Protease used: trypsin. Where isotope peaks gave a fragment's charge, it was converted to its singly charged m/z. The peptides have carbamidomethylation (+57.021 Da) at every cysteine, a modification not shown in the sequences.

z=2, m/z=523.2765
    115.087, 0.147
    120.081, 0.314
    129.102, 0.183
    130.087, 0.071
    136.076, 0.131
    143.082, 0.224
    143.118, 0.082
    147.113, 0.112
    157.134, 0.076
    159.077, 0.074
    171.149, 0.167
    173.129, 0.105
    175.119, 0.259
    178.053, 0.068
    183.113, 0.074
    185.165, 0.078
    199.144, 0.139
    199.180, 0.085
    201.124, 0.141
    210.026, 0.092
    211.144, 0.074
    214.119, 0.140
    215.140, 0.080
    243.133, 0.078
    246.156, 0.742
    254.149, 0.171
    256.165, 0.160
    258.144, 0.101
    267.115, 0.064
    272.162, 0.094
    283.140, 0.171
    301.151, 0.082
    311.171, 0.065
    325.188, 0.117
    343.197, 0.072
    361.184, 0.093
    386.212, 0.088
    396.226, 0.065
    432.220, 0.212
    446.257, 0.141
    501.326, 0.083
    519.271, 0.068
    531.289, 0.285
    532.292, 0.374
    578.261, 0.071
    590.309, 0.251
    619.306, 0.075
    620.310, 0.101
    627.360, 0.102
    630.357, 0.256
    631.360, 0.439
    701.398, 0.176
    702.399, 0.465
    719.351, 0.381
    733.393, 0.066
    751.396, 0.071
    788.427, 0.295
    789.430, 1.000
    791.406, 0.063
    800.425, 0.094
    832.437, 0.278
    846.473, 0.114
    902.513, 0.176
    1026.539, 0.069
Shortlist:
1. GGVLEACLAR (prob. 0.99)
PTMs: only the fixed ones; Chemical formula: C43H76N14O14S; Theoretical neutral mass: 1044.5386 Da; Error: -0.2 ppm; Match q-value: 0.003; Observed mass: 1044.538 Da
Matched peaks:
175.12 → y1
214.12 → b3
246.16 → y2
519.27 → y4
590.31 → y5
719.35 → y6
832.44 → y7